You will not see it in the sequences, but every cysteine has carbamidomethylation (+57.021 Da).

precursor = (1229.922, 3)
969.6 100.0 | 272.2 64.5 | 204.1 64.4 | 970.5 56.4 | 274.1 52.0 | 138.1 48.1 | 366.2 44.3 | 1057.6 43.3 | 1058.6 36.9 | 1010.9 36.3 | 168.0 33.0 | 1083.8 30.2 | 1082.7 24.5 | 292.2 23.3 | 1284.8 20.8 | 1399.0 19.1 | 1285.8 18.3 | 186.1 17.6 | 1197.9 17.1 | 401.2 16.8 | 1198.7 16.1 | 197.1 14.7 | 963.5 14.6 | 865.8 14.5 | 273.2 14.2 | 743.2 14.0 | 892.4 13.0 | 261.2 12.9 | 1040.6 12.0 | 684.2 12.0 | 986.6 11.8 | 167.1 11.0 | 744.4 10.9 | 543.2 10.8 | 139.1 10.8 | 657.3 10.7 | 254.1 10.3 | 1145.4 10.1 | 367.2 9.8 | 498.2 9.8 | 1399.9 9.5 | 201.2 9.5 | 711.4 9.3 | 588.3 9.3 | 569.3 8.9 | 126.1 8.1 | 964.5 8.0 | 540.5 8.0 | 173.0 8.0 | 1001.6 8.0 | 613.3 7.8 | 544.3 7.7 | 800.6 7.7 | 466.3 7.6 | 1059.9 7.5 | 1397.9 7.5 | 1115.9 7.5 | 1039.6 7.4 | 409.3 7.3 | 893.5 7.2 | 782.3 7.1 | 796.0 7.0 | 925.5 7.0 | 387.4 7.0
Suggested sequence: none found

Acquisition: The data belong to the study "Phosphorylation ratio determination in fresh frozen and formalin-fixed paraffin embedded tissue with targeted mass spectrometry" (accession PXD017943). The sample derives from Homo sapiens. Sample conditions: material: formalin-fixed paraffin-embedded brain tissue; clinical group: glioblastoma multiforme. Which instrument? Orbitrap Fusion Lumos. The fragment scans are low resolution (about ±0.5 m/z).